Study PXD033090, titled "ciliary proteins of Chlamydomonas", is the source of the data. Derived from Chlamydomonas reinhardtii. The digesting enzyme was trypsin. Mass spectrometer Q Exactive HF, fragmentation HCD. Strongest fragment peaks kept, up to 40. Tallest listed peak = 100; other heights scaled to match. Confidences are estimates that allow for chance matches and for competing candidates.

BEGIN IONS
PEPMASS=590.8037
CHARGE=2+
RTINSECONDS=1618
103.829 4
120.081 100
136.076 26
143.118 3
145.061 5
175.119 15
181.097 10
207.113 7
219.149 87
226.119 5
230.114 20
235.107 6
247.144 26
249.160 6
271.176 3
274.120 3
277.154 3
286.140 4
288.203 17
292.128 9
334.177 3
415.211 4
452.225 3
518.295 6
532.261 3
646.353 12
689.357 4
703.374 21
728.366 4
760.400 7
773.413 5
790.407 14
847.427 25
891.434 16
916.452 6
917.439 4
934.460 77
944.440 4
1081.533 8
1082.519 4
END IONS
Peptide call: VFSGSGGATELR (confidence 99%)
Mods: none
Calculated mass: 1179.5884 Da
Intensity explained: 82%
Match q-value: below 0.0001
Observed mass: 1179.593 Da
What each peak is: {"120.08": "imm(F)", "145.06": "int SG", "175.12": "y1", "207.11": "int FS-CO", "219.15": "a2", "230.11": "int GAT", "235.11": "int FS", "247.14": "b2", "271.18": "y2-NH3", "274.12": "int FSG-H2O", "288.20": "y2", "292.13": "int FSG", "334.18": "b3", "415.21": "y9-H2O 2+", "518.30": "y4", "532.26": "y11-H2O 2+", "646.35": "y6", "703.37": "y7", "790.41": "y8", "847.43": "y9", "916.45": "y10-H2O", "917.44": "y10-NH3", "934.46": "y10", "1081.53": "y11"}